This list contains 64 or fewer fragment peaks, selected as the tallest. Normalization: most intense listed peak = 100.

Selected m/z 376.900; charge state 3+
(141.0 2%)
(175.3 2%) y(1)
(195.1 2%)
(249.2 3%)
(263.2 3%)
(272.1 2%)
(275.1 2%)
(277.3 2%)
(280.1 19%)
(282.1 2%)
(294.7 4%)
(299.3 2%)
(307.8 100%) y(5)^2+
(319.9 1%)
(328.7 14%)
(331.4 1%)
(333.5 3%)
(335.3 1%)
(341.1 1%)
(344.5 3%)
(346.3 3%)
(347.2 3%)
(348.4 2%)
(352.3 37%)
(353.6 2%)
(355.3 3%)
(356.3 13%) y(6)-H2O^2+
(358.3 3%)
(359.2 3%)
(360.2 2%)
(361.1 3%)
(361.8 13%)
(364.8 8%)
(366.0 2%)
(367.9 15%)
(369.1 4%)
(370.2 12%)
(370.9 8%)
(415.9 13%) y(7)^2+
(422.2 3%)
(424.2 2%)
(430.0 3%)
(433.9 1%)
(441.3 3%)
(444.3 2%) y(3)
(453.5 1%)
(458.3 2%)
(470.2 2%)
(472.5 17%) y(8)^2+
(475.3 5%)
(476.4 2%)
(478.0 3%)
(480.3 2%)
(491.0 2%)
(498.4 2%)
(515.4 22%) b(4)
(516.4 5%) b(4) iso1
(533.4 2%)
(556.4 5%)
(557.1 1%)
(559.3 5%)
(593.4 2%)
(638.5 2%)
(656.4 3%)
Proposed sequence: K(cam)LTDIGIRR [uncertain]; alternatively (cam)-KLTDIGIRR [uncertain]
The peaks do not settle the modification site.
Precursor neutral mass: 1127.678 Da

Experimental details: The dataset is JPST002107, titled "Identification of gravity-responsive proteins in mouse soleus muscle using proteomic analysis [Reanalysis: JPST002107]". The biological material was derived from Mus musculus. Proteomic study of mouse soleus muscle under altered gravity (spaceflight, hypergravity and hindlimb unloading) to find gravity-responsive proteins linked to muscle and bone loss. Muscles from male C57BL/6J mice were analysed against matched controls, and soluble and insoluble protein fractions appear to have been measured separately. Cleaved with trypsin. Tandem mass spectra were obtained on LTQ Orbitrap Elite by means of CID fragmentation. Fragment masses are of low resolution, good to about 0.5 m/z.